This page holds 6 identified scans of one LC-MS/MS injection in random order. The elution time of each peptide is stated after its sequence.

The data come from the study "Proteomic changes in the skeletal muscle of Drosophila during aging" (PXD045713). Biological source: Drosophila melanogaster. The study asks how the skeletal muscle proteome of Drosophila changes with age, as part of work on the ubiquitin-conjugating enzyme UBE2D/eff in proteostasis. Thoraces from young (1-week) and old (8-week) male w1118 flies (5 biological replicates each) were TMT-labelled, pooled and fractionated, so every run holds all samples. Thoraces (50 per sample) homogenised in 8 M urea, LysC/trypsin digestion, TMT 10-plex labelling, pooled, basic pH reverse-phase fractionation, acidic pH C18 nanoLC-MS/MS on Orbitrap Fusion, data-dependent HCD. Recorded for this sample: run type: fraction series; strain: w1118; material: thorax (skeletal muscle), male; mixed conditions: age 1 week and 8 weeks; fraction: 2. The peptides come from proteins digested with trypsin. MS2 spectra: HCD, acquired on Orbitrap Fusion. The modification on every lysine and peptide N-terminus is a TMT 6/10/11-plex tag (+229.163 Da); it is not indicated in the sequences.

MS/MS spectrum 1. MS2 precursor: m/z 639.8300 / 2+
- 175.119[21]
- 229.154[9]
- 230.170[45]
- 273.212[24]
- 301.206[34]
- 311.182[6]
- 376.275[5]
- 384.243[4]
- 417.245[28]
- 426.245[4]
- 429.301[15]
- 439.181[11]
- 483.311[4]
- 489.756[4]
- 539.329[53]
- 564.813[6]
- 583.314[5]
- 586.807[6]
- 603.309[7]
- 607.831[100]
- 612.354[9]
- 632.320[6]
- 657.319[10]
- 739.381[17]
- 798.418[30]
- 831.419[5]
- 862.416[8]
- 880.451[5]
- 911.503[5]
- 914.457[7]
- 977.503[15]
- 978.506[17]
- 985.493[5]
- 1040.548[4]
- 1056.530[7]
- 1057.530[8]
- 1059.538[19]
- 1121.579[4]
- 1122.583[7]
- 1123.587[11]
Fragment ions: 607.831 -> prec-CH4SO^2+ | 230.170 -> intact tag | 301.206 -> b1 | 798.418 -> b6-CH4SO | 417.245 -> y3 | 273.212 -> a1 | 175.119 -> y1 | 612.354 -> b4-CH4SO | 862.416 -> b6 | 914.457 -> y8-CH4SO | 603.309 -> y5 | 911.503 -> b7-CH4SO | 831.419 -> y7 | 1040.548 -> b8-CH4SO | 483.311 -> b3-CH4SO | 384.243 -> b2-CH4SO
ID: AM[Oxidation]VEADLER, 99%
RT (min): 39.6

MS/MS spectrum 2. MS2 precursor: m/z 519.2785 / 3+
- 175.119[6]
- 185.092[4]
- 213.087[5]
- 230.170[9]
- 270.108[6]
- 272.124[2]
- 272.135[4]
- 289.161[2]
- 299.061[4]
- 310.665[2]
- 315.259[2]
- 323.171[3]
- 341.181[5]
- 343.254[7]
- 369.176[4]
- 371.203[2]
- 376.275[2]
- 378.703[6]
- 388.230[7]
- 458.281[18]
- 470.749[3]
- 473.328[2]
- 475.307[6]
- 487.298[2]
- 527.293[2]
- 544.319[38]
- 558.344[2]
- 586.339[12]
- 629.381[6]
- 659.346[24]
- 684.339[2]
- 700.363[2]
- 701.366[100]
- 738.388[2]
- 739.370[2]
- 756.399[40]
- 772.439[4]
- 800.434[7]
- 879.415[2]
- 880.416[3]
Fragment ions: 701.366 -> b4 | 756.399 -> y7 | 544.319 -> y5 | 659.346 -> y6 | 458.281 -> b2 | 586.339 -> b3 | 230.170 -> intact tag | 343.254 -> b1 | 800.434 -> b5 | 388.230 -> y3 | 378.703 -> y7^2+ | 175.119 -> y1 | 270.108 -> int(PDG) | 213.087 -> int(PD) | 272.135 -> y2-NH3 | 369.176 -> int(VPDG) | 185.092 -> int(PD-CO) | 772.439 -> a5 | 739.370 -> y7-NH3 | 315.259 -> a1 | 738.388 -> y7-H2O | 371.203 -> y3-NH3 | 558.344 -> a3 | 289.161 -> y2 | 527.293 -> y5-NH3 | 487.298 -> y4 | 272.124 -> int(DGV) | 684.339 -> b4-NH3
ID: LDQDVPDGVVNR, 99%
RT (min): 49.9

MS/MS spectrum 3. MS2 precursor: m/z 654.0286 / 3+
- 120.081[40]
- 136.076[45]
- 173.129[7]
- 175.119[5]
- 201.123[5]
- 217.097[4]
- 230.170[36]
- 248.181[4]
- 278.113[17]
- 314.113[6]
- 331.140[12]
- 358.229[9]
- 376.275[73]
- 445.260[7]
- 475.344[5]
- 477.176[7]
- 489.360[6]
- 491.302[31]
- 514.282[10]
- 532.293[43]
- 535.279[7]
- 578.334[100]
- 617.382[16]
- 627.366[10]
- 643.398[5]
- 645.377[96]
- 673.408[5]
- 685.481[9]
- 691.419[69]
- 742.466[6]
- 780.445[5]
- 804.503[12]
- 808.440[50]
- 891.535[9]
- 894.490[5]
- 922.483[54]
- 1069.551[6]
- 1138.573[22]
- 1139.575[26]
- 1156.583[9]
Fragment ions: 578.334 -> y3 | 645.377 -> b4 | 376.275 -> y1 | 691.419 -> y4 | 922.483 -> b6 | 808.440 -> b5 | 136.076 -> imm Y | 532.293 -> b3 | 120.081 -> imm F | 230.170 -> intact tag | 491.302 -> y2 | 1139.575 -> b8-H2O isotope | 1138.573 -> b8-H2O | 278.113 -> int(YN) | 617.382 -> a4 | 804.503 -> y5 | 514.282 -> b3-H2O | 627.366 -> b4-H2O | 358.229 -> b1 | 891.535 -> y6 | 1156.583 -> b8 | 445.260 -> b2 | 173.129 -> int(SI-CO) | 1069.551 -> b7 | 673.408 -> y4-H2O | 201.123 -> int(SI) | 894.490 -> a6 | 780.445 -> a5
ID: QSSIYNFSILSDK, 99%
RT (min): 101.1

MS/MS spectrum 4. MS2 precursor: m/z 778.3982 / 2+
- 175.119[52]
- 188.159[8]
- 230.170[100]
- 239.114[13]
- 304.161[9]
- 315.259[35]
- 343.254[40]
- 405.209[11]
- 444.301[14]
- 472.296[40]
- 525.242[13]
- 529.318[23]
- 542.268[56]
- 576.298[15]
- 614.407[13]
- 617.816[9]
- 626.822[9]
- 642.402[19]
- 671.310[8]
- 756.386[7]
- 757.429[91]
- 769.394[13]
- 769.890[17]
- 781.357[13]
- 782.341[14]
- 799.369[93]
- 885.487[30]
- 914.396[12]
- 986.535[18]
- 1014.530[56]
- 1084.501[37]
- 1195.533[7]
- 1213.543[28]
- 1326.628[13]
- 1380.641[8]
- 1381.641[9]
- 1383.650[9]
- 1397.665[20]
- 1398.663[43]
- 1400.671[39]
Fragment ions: 230.170 -> intact tag | 799.369 -> y6 | 757.429 -> b5 | 1014.530 -> b7 | 542.268 -> y4 | 175.119 -> y1 | 343.254 -> b1 | 472.296 -> b2 | 1084.501 -> y9 | 315.259 -> a1 | 885.487 -> b6 | 1213.543 -> y10 | 529.318 -> b3 | 642.402 -> b4 | 986.535 -> a7 | 769.890 -> prec-NH3^2+ | 576.298 -> b8^2+ | 444.301 -> a2 | 782.341 -> y6-NH3 | 769.394 -> prec-H2O^2+ | 525.242 -> y4-NH3 | 614.407 -> a4 | 239.114 -> int(HT) | 781.357 -> y6-H2O | 914.396 -> y7 | 405.209 -> y3 | 304.161 -> y2 | 626.822 -> b9^2+ | 617.816 -> b9-H2O^2+ | 671.310 -> y5 | 1195.533 -> y10-H2O
ID: LEGLDQEHTER, 99%
RT (min): 34.2

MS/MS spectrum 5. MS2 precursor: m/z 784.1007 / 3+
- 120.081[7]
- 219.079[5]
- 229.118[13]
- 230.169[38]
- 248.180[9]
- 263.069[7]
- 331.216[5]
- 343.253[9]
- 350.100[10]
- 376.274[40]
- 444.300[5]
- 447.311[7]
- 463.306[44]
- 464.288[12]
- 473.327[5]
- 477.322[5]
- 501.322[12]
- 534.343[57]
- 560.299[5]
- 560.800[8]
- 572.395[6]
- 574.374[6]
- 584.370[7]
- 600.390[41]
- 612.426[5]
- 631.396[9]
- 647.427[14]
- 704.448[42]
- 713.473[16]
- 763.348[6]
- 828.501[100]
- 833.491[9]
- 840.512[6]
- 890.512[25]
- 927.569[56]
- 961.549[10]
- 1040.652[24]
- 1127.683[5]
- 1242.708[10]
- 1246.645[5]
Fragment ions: 828.501 -> b6 | 534.343 -> y3 | 927.569 -> b7 | 463.306 -> y2 | 704.448 -> y5 | 600.390 -> b4 | 376.274 -> y1 | 230.169 -> intact tag | 890.512 -> y7 | 1040.652 -> b8 | 713.473 -> b5 | 647.427 -> y4 | 229.118 -> int(ID) | 501.322 -> b3 | 1242.708 -> b10 | 350.100 -> int(SDM[Oxidation]) | 961.549 -> y8 | 833.491 -> y6 | 263.069 -> int(DM[Oxidation]) | 572.395 -> a4 | 331.216 -> b1 | 444.300 -> b2 | 473.327 -> a3 | 1127.683 -> b9 | 219.079 -> int(M[Oxidation]A) | 1246.645 -> y11-CH4SO
ID: TLGVIDVLSDM[Oxidation]AGEGLASK, 99%
RT (min): 120.3

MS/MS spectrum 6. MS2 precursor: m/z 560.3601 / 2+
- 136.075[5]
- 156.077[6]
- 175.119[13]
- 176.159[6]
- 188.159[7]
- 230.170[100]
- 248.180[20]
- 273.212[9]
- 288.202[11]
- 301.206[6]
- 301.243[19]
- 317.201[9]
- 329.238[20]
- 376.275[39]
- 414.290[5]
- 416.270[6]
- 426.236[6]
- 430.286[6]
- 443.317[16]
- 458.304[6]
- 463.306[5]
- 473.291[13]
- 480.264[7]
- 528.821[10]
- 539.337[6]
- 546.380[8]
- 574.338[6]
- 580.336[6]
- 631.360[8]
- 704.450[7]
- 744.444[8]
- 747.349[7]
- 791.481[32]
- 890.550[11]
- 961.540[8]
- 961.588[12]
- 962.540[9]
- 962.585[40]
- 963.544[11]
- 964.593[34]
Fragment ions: 230.170 -> intact tag | 376.275 -> y1 | 791.481 -> y6 | 329.238 -> b1 | 301.243 -> a1 | 473.291 -> b3 | 631.360 -> b5 | 744.444 -> b6 | 546.380 -> y3 | 704.450 -> y5 | 574.338 -> b4 | 416.270 -> b2
ID: VSGTGLK, 99%
RT (min): 39.5